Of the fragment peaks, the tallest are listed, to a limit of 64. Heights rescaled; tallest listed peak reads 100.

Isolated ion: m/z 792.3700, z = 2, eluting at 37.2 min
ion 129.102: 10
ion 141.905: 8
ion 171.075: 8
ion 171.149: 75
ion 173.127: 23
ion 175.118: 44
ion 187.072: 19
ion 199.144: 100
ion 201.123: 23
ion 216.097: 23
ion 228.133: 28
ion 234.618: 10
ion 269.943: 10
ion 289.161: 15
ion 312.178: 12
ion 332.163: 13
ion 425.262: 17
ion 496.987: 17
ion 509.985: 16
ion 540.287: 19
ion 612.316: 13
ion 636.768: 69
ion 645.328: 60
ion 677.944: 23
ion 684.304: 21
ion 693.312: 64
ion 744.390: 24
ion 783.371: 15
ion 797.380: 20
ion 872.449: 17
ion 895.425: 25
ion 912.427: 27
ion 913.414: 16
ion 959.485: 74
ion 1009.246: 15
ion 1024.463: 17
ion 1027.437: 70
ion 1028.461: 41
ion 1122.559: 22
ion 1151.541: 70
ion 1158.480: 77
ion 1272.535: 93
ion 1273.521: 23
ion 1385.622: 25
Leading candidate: VVINMDDQEDLHR
Match probability: 0.90
Modified residues: none | Monoisotopic mass: 1582.7410 Da | Explained intensity: 55% | Bond coverage: 10 of 12 | Protein match: General transcription factor IIE subunit 1 (GTF2E1, P29083) | Species: Homo sapiens | Measured neutral mass: 1582.725 Da | Order not shown by the fragments: Q8-E9
Labelled peaks:
171.149 a2
175.118 y1
199.144 b2
228.133 int. IN
312.178 y2
425.262 y3
540.287 y4
636.768 y10²⁺
684.304 y11-H2O²⁺
693.312 y11²⁺
783.371 prec-H2O²⁺
797.380 y6
912.427 y7
1027.437 y8
1158.480 y9
1272.535 y10
1385.622 y11

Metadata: The material is from Homo sapiens. The experiment used HCD for fragmentation.